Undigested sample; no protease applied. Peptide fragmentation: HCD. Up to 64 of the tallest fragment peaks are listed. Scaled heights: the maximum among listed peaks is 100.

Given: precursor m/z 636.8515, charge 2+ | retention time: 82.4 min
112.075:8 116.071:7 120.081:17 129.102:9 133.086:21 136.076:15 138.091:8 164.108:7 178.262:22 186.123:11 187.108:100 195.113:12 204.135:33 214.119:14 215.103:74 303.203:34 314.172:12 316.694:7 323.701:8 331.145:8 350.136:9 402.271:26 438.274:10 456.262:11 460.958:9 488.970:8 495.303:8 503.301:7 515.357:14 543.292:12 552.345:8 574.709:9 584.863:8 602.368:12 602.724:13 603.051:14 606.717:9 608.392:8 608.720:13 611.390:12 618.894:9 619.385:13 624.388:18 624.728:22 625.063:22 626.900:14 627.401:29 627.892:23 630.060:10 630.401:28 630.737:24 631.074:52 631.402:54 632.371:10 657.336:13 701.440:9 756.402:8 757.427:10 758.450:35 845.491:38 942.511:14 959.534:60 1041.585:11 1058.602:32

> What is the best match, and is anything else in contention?
DVVNSGWLVVGK
Confidence in the match: 99%
Lower-ranked matches: n/a

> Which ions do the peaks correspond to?
187.108	a2
215.103	b2
959.534	y9
845.491	y8
303.203	y3
204.135	y2
1058.602	y10
402.271	y4
214.119	internal-VN
942.511	y9-NH3
515.357	y5
314.172	b3
186.123	y2-H2O
1041.585	y10-NH3
456.262	internal-GWLV
701.440	y6
129.102	y1-H2O